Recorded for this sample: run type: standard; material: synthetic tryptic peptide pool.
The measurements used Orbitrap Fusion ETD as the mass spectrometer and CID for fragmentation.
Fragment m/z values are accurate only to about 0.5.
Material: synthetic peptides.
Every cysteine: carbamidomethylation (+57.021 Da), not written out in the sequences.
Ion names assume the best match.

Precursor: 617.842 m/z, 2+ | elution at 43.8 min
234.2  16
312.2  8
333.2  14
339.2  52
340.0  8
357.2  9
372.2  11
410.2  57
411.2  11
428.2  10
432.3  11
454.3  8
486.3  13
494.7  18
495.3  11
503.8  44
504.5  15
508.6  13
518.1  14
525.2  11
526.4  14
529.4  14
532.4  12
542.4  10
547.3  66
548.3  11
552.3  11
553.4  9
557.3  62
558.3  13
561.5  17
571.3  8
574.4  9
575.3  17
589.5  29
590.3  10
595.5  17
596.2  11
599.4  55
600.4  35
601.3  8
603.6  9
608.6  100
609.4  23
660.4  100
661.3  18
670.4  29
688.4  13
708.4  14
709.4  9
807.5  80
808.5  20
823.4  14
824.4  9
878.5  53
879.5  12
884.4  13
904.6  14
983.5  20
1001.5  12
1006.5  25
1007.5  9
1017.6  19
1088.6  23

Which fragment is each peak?
608.6: precursor-H2O++ | 660.4: y6 | 807.5: y7 | 547.3: y5 | 557.3: b5-H2O | 410.2: b4-H2O | 878.5: y8 | 339.2: b3-H2O | 670.4: b6-H2O | 1088.6: b10 or y10-H2O | 983.5: b9-H2O | 808.5: y7 13C | 661.3: y6 13C | 575.3: b5 | 234.2: y2 | 333.2: y3 | 884.4: b8-H2O | 688.4: b6 | 879.5: y8 13C | 1001.5: b9 | 548.3: y5 13C | 432.3: y4 | 428.2: b4 | 357.2: b3

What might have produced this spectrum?
QDLAFLDVVSK [firm, 99%]